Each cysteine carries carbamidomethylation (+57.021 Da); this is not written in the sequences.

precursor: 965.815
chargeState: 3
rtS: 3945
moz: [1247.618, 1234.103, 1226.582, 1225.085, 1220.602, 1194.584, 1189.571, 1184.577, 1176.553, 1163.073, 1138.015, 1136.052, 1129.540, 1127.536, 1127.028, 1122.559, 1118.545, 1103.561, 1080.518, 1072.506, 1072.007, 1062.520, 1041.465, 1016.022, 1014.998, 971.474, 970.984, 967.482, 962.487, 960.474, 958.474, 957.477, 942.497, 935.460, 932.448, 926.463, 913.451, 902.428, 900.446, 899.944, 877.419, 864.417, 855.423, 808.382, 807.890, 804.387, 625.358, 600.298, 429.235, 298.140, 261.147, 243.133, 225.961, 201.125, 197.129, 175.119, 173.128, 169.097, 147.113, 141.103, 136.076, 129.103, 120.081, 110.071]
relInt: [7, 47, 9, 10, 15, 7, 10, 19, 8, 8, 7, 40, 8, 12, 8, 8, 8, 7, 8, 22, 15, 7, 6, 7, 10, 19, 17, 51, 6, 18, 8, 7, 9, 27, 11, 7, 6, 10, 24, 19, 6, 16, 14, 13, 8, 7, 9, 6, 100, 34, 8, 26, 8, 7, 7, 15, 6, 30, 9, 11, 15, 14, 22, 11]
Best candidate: SHSEHTQVHTLLDEIAAASDQPVPAEL
Reliability: 0.90
Modified residues: none
Elemental formula: C124H195N35O45
Calculated monoisotopic mass: 2894.4046 Da
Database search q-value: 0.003
Ion assignments: 429.235 is y4 | 1234.103 is b23^2+ | 1136.052 is b21^2+ | 298.140 is internal PAE | 169.097 is internal PA | 935.460 is b17^2+ | 243.133 is y2-H2O | 900.446 is b16^2+ M+1 | 1072.506 is b20^2+ M+1 | 1184.577 is b22^2+ | 899.944 is b16^2+ | 970.984 is b18^2+ | 864.417 is b15^2+ | 1072.007 is b20^2+ | 855.423 is b15-H2O^2+ | 1127.536 is b21-NH3^2+ | 141.103 is internal PA-CO | 110.071 is Imm-H | 1225.085 is b23-H2O^2+ | 625.358 is y6 | 1080.518 is y11-NH3 | 807.890 is b14^2+ | 261.147 is y2 | 1127.028 is b21-H2O^2+ | 197.129 is internal PV | 926.463 is b17-H2O^2+ | 962.487 is b18-NH3^2+

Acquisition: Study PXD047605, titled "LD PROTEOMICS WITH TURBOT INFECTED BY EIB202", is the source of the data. The biological source of the sample is Scophthalmus maximus. Recorded for this sample: material: liver lipid droplets; time: 48 hours post-injection; treatment: PBS injection (control). Proteins were digested with trypsin. Fragmentation: HCD; instrument: Q Exactive HF.